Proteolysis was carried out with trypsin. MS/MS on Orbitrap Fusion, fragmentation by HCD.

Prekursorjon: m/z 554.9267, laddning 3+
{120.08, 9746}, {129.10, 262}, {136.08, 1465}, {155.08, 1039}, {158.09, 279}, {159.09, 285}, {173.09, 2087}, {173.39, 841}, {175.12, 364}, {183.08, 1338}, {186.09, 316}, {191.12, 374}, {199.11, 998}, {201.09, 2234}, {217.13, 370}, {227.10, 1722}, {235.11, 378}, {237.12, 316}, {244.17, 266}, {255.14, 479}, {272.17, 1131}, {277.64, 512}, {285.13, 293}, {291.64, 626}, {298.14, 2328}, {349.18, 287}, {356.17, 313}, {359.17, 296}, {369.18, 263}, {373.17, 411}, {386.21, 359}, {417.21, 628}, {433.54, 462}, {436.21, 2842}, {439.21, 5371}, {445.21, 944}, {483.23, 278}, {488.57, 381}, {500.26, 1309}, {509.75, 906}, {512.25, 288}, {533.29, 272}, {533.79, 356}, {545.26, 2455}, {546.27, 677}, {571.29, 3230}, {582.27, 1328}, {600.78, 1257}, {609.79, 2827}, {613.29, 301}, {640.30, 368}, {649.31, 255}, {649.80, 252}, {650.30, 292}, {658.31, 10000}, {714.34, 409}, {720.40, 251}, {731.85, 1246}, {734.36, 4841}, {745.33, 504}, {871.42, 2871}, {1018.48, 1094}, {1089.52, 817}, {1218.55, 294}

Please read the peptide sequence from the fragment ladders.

Precursor m/z 554.9267, charge 3+, neutral mass 1661.758 Da.

y series, read from the C-terminus, starting from water plus a proton (19.018):
y1 175.12: +156.10 = R
y2 272.17: +97.05 = P
y3 386.21: +114.04 = N
y4 500.26: +114.05 = N
y5 571.29: +71.03 = A
y6 734.36: +163.07 = Y
y7 871.42: +137.06 = H
y8 1018.48: +147.06 = F
y9 1089.52: +71.04 = A
y10 1218.55: +129.03 = E
Delta mass, final y ion to intact peptide (MH+): 444.22 = residues left unassigned

Here is the b series, read from the N-terminus and starting from a proton (1.007):
b2 201.09: +200.08 = a gap (could be A + E, in either order)
b4 445.21: +244.12 = a gap (could be F + P, or L/I + M, in either order)

Partial sequence: {200.08}{244.12}EAFHYANNPR.

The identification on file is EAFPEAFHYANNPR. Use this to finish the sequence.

- EA: calculated 200.080, observed 200.08
- FP: calculated 244.121, observed 244.12
The peptide's calculated mass is 1661.759 Da.

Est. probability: 99%
Ion assignments: {"imm F": 120.08, "imm Y": 136.08, "y_1-NH3+": 158.09, "a_2+": 173.09, "y_1+": 175.12, "b_2-H2O+": 183.08, "int(AN)": 186.09, "int(PE-CO)": 199.11, "b_2+": 201.09, "int(PE)": 227.10, "int(YA)": 235.11, "y_2-NH3+": 255.14, "y_2+": 272.17, "y_5-NH3++": 277.64, "int(FH)": 285.13, "int(PEA)": 298.14, "int(AFH)": 356.17, "y_6-NH3++": 359.17, "y_3+": 386.21, "a_4+": 417.21, "y_7++": 436.21, "y_11+++": 439.21, "b_4+": 445.21, "y_4-NH3+": 483.23, "y_4+": 500.26, "y_8++": 509.75, "y_9++": 545.26, "y_5+": 571.29, "b_10++": 582.27, "y_10-H2O++": 600.78, "y_10++": 609.79, "y_11-H2O++": 649.31, "y_11-NH3++": 649.80, "y_11-NH3++ iso1": 650.30, "y_11++": 658.31, "y_12++": 731.85, "y_6+": 734.36, "int(PEAFHY)": 745.33, "y_7+": 871.42, "y_8+": 1018.48, "y_9+": 1089.52, "y_10+": 1218.55}